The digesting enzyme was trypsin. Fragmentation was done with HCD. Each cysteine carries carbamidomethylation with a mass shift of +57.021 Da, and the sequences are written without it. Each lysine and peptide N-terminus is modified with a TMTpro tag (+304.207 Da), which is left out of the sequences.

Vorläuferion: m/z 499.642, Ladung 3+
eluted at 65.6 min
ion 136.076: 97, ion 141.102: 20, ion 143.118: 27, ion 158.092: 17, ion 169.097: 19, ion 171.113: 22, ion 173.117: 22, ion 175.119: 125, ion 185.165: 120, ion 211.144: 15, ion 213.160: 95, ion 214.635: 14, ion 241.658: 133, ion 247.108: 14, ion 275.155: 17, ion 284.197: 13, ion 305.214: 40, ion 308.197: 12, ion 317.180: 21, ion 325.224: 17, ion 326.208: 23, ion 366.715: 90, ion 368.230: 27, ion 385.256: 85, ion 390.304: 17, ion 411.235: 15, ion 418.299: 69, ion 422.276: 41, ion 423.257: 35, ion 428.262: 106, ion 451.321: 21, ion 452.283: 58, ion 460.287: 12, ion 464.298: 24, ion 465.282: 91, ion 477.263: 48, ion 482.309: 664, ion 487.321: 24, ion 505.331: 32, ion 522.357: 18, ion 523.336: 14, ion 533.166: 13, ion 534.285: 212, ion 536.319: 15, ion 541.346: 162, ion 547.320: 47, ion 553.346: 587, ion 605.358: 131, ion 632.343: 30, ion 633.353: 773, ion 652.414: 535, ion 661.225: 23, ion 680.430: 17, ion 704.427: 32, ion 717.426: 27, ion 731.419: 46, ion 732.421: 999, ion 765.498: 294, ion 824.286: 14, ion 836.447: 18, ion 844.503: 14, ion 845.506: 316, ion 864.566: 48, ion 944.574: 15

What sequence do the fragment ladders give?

The neutral mass of the precursor (m/z 499.642, 3+) is 1495.904 Da.

The y ladder begins at 19.018 (water plus a proton) and is read from the C-terminus:
y1 175.119: +156.101 = R
y3 385.256: +210.137 = possibly L/I + P (order not shown)
y4 482.309: +97.053 = P
y5 553.346: +71.037 = A
y6 652.414: +99.068 = V
y7 765.498: +113.084 = L/I
y8 864.566: +99.068 = V
MH+ - last y ion: 632.35 = a gap (residues unknown)

b ions, from the N-terminus, starting at a proton (1.007):
b2 477.263: +476.256 = possibly D + G, after taking off the terminal +304.21 (order not shown)
b3 534.285: +57.022 = G
b4 633.353: +99.068 = V
b5 732.421: +99.068 = V
b6 845.506: +113.085 = L/I
b7 944.574: +99.068 = V

These singly charged ions give only part of the sequence: [476.256]GVVLVAP[210.137]R. L = Leu or Ile.

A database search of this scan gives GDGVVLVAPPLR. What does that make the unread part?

476.256 = (tmtpro)-GD (calculated 476.256)
210.137 = PL (calculated 210.137)
Peptide mass: 1495.905 Da (calculated).

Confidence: 0.99
Annotated peaks: y1 at 175.12; y3 at 385.26; y4 at 482.31; y4 2+ at 241.66; y5 at 553.35; y6 at 652.41; y7 at 765.50; y8 at 864.57; b2 at 477.26; b3 at 534.29; b4 at 633.35; b5 at 732.42; b6 at 845.51; b7 at 944.57; y1-NH3 at 158.09; y3-NH3 at 368.23; y4-H2O at 464.30; y4-NH3 at 465.28; y5-NH3 at 536.32; a4 at 605.36; a5 at 704.43; int AP-CO at 141.10; int VA-CO at 143.12; int AP at 169.10; int VA at 171.11; int VL-CO at 185.17; int PL at 211.14; int VL at 213.16; int LVA at 284.20; int PPL at 308.20; whole tag at 305.21